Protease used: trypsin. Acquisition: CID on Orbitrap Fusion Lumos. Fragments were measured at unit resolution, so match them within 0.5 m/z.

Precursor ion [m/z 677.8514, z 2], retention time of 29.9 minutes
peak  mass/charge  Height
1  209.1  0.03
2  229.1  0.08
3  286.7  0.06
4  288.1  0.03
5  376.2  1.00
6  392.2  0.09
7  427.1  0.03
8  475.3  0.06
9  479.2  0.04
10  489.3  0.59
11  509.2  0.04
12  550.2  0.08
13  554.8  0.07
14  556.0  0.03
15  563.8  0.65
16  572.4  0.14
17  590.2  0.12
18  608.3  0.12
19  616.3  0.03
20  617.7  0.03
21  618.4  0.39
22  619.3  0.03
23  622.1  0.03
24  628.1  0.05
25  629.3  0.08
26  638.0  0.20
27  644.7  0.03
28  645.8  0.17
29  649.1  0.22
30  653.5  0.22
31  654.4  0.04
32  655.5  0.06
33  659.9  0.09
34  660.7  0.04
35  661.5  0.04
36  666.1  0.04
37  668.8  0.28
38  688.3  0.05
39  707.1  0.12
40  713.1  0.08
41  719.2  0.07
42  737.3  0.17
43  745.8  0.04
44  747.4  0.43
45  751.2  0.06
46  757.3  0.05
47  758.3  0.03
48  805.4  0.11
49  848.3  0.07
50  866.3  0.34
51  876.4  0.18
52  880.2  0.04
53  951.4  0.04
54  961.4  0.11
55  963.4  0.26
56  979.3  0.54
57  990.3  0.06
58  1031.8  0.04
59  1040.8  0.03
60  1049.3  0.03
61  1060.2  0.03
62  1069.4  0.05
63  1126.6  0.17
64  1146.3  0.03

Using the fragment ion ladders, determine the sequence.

Taking the precursor at m/z 677.8514 with its charge of 2+, we get a neutral mass of 1353.688 Da.

y ladder as read from the C-terminus, with water plus a proton (19.018) as the base:
y1 376.2: +357.2 = K(+229.16)
y2 489.3: +113.1 = L/I
y3 618.4: +129.1 = E
y4 747.4: +129.0 = E
y5 876.4: +129.0 = E
y6 963.4: +87.0 = S
y7 1126.6: +163.2 = Y
Step from the last y ion to MH+: 228.1 = a gap consistent with D + L/I, or E + V, or M + P, or N + N

b ladder, starting at 1.007 for a proton, read from the N-terminus:
b2 229.1: +228.1 = a gap consistent with D + L/I, or E + V, or M + P, or N + N
b3 392.2: +163.1 = Y
b4 479.2: +87.0 = S
b5 608.3: +129.1 = E
b6 737.3: +129.0 = E
b7 866.3: +129.0 = E
b8 979.3: +113.0 = L/I
Interval from the last b ion to the full peptide (MH+ less H2O): 357.4 = K(+229.16)

Reading, N- to C-terminus: (228.1 Da)YSEEELK(+229.16) (unresolved stretches are given as masses). Read L as L or I.

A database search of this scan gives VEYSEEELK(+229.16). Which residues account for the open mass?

- VE: calculated 228.111, observed 228.1
Peptide mass: 1353.687 Da (calculated).

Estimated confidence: very strong, 99%
Assignments: b2 (229.1), y1 (376.2), b3 (392.2), b4 (479.2), y2 (489.3), y7^2+ (563.8), b5-H2O (590.2), b5 (608.3), y3 (618.4), y3 isotope (619.3), p-H2O^2+ (668.8), b6-H2O (719.2), b6 (737.3), y4 (747.4), b7-H2O (848.3), b7 (866.3), y5 (876.4), a8 (951.4), b8-H2O (961.4), y6 (963.4), b8 (979.3), y7 (1126.6)